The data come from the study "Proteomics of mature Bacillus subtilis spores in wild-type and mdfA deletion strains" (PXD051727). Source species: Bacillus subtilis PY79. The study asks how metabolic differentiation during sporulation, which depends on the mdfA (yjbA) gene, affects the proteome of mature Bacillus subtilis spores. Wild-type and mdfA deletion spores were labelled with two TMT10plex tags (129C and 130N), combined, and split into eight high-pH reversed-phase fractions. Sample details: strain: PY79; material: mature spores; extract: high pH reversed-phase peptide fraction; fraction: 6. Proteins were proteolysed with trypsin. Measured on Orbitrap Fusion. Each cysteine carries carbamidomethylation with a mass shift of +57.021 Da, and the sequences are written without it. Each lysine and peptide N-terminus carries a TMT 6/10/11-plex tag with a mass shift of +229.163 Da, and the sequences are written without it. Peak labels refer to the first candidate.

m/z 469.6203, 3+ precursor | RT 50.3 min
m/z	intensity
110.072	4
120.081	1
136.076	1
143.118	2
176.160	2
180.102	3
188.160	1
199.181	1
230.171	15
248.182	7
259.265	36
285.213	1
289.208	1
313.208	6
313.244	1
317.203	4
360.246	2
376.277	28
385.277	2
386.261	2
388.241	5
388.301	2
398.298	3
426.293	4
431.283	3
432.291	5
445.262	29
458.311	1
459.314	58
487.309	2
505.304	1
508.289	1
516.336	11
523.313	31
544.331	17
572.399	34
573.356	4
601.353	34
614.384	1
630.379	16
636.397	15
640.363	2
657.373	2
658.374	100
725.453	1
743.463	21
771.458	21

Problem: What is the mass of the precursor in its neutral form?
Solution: 1405.839 Da, found by subtracting 1.00728 from the m/z and multiplying the difference by 3.

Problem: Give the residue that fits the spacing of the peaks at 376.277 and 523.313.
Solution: The residue matching the gap of 147.036 is methionine (M) with oxidation, residue mass 147.035.

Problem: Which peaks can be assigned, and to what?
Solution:
376.277 → y1+ +K
523.313 → y2+ +M(+15.99)
636.397 → y3+ +I
317.203 → b1+ +S
388.241 → b2+ +A
445.262 → b3+ +G
544.331 → b4+ +V
601.353 → b5+ +G
658.374 → b6+ +G
771.458 → b7+ +I
459.314 → y2-CH4SO+
505.304 → y2-H2O+
572.399 → y3-CH4SO+
640.363 → b6-H2O+
289.208 → a1+
360.246 → a2+
516.336 → a4+
573.356 → a5+
630.379 → a6+
743.463 → a7+
230.171 → cleaved tag

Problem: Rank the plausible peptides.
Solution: SAGVGGIIM(+15.99)K
Match confidence: 99%
Alternatives: nothing close

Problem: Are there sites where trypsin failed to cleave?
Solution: No missed cleavages.

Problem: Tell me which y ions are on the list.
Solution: y1, y2 and y3.

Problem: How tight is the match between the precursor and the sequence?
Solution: The calculated m/z equals 469.6196; accordingly, the error equals +1.6 ppm.

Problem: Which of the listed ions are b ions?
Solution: b1, b2, b3, b4, b5, b6 and b7.